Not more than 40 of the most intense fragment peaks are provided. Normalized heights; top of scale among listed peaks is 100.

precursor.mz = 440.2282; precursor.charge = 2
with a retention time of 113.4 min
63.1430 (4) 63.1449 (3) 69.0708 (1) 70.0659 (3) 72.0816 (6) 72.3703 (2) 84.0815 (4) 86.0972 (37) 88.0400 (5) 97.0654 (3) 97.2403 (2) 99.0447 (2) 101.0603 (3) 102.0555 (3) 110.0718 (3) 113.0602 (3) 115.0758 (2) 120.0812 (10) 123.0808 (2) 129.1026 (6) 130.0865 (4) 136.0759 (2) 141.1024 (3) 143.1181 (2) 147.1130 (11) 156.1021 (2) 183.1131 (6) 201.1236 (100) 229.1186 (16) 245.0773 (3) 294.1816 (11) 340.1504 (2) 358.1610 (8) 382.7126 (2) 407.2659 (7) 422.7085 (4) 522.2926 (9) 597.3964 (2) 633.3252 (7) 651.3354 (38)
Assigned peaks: y(1) +K (147.11) | y(2) +F (294.18) | y(3) +L (407.27) | y(4) +D (522.29) | y(5) +E (651.34) | y(6)(2+) +L (382.71) | b(2) +DL (229.12) | b(3) +E (358.16) | y(1)-H2O (129.10) | y(1)-NH3 (130.09) | y(5)-H2O (633.33) | b(3)-H2O (340.15) | a(1) (88.04) | a(2) (201.12) | internal-ED (245.08) | immonium K-NH3 (84.08) | immonium L/I (86.10) | immonium E (102.06) | immonium F (120.08)
Candidates:
1. DLEDLFK (prob. 0.99)
Modifications: none; Molecular formula: C40H62N8O14; Monoisotopic mass: 878.4385 Da; Error: +3.7 ppm; Bonds covered: 6 of 6; Protein match: Syndapin, isoform C (Synd, A0A0B4KH28); Position in protein: 131-137; Taxon: Drosophila melanogaster; Residues the ladder does not order: none

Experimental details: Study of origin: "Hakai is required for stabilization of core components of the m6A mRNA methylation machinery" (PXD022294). The sample under study is from Drosophila melanogaster. Recorded for this sample: strain: S2R+; material: cells; silac mix: Hakai knockdown (heavy) vs lacZ control knockdown (light), forward. Digestion enzyme: trypsin. Data were collected with HCD fragmentation on Q Exactive Plus.